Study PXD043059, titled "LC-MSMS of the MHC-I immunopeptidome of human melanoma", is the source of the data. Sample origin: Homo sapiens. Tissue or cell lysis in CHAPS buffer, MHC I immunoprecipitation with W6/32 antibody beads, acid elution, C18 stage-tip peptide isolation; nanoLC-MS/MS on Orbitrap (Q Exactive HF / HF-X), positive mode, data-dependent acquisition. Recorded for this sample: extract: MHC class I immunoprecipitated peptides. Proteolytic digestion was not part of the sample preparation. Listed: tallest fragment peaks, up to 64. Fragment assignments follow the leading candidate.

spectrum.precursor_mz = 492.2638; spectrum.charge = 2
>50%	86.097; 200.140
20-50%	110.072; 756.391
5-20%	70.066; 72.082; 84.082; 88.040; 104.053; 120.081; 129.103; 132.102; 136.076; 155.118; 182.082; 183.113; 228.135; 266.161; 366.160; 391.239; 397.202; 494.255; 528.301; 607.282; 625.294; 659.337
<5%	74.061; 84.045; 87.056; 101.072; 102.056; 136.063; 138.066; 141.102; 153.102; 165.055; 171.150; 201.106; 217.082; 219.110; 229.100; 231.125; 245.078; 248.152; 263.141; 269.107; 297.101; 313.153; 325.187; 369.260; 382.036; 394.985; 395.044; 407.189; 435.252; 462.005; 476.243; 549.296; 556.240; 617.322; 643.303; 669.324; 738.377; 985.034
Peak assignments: 132.102 = y1, 263.141 = y2, 391.239 = y3, 528.301 = y4, 659.337 = y5, 756.391 = y6, 228.135 = b2, 325.187 = b3, 87.056 = a1, 200.140 = a2, 201.106 = int PM-28, 229.100 = int PM, 266.161 = int HK, 269.107 = int MH, 366.160 = int PMH, 397.202 = int MHK, 494.255 = int PMHK, 625.294 = int PMHKM, 70.066 = P immonium, 84.082 = K-17 immonium, 86.097 = L/I immonium, 104.053 = M immonium, 110.072 = H immonium
Best match: NLPMHKMI
ID confidence: 0.99
Modifications: none | Formula: C43H74N12O10S2 | Precursor error: +3.9 ppm | Share of listed intensity explained: 69% | Cleavages seen: 6 of 7 | Protein: Large ribosomal subunit protein uL4 (RPL4, P36578) | Location: 278-285 | Species: Homo sapiens | Observed mass: 982.513 Da | Stretches of unproven order: N1-L2